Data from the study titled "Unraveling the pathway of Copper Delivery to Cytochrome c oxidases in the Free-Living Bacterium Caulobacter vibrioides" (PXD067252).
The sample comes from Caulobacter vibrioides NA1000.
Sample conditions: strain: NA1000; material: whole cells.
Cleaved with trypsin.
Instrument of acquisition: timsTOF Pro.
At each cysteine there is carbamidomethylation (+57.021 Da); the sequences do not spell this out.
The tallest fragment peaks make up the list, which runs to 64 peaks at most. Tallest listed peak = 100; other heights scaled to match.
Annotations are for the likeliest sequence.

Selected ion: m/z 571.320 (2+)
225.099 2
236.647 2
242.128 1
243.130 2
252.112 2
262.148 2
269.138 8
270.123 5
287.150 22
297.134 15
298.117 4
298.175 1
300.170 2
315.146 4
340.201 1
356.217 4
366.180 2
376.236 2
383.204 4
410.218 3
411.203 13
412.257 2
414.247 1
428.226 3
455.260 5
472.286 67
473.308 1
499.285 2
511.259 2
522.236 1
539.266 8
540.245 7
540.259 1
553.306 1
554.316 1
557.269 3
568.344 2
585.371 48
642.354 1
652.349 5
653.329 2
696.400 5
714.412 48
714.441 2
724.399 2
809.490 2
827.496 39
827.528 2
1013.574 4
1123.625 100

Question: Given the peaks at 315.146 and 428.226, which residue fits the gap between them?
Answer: The step is 113.080; leucine or isoleucine (L/I) has residue mass 113.084 and matches it.

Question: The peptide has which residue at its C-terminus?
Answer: R, that is, arginine.

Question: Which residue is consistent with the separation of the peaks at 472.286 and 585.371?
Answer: The gap equals 113.085 and corresponds to leucine or isoleucine (L/I), which has a residue mass of 113.084.

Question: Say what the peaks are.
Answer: 262.148 -> y2 +SR | 472.286 -> y4 +PL | 236.647 -> y4++ | 585.371 -> y5 +L | 714.412 -> y6 +E | 827.496 -> y7 +L | 414.247 -> y7++ | 1013.574 -> y8 +W | 315.146 -> b2 +QW | 428.226 -> b3 +L | 557.269 -> b4 +E | 455.260 -> y4-NH3 | 568.344 -> y5-NH3 | 696.400 -> y6-H2O | 809.490 -> y7-H2O | 297.134 -> b2-H2O | 298.117 -> b2-NH3 | 410.218 -> b3-H2O | 411.203 -> b3-NH3 | 539.266 -> b4-H2O | 540.245 -> b4-NH3 | 652.349 -> b5-H2O | 653.329 -> b5-NH3 | 287.150 -> a2 | 298.175 -> internal-PLS | 300.170 -> internal-WL | 356.217 -> internal-LEL

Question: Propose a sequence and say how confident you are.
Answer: QWLELPLSR (99%)